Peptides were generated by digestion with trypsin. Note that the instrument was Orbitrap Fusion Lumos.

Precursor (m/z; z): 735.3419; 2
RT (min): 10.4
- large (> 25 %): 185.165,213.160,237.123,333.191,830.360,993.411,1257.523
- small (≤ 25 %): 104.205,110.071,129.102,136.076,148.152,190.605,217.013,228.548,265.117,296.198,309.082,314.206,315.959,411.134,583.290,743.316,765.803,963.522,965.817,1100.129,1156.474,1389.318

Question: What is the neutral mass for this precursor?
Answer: Mass (neutral) 1468.669 Da, computed as (m/z − 1.00728) × 2.

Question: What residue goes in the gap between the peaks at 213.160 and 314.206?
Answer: The distance between the peaks is 101.046, which fits the residue mass of threonine (T), 101.048.

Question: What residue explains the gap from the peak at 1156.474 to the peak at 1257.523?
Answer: The distance between the peaks is 101.049, which fits the residue mass of threonine (T), 101.048.

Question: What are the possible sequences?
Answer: LVTYYSC[Carbamidomethyl]SYWK
ID confidence: high

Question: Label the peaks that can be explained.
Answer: y1-H2O (129.10), Imm-Y (136.08), a2 (185.17), b2 (213.16), int. TY-CO (237.12), int. TY (265.12), b3-H2O (296.20), b3 (314.21), y2 (333.19), int. YSC[Carbamidomethyl] (411.13), y4 (583.29), y5 (743.32), y7 (993.41), y8 (1156.47), y9 (1257.52)

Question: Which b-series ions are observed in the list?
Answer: b2 and b3.

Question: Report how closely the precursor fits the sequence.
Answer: The calculated m/z equals 735.3421; accordingly, the error equals -0.3 ppm.

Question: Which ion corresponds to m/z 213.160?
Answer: m/z 213.160 = b2; the first 2 residues (LV), charge 1+.